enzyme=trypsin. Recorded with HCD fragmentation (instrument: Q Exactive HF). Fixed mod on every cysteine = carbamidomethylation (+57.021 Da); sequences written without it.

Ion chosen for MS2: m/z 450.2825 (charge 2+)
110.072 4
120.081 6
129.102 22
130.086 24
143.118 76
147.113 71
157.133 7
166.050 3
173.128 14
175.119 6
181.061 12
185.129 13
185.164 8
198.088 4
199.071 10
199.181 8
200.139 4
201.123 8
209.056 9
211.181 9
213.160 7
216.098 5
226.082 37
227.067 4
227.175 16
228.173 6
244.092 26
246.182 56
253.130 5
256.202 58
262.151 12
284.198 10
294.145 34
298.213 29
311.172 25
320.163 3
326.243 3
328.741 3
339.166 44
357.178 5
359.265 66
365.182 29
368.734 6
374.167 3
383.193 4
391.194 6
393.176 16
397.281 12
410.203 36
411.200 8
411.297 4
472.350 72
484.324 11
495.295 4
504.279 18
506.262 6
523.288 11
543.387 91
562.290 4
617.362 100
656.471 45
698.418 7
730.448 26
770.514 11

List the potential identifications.
ENLAILVK
Confidence: 99%

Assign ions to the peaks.
543.387 (y5); 472.350 (y4); 147.113 (y1); 359.265 (y3); 246.182 (y2); 656.471 (y6); 339.166 (b3-18); 226.082 (b2-18); 410.203 (b4-18); 298.213 (internal LAI); 244.092 (b2); 130.086 (y1-17); 129.102 (y1-18); 227.175 (internal IL); 185.129 (internal LA); 397.281 (internal AILV); 770.514 (y7); 523.288 (b5-18); 185.164 (internal LV-28); 199.181 (internal IL-28); 213.160 (internal LV); 157.133 (internal LA-28); 228.173 (y2-18); 216.098 (a2); 357.178 (b3); 227.067 (b2-17); 411.297 (internal LAIL); 328.741 (y6(2+)); 326.243 (internal ILV)

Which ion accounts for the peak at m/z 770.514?
The peak at m/z 770.514 is the ion y7, which here means the last 7 residues (NLAILVK), charge 1+.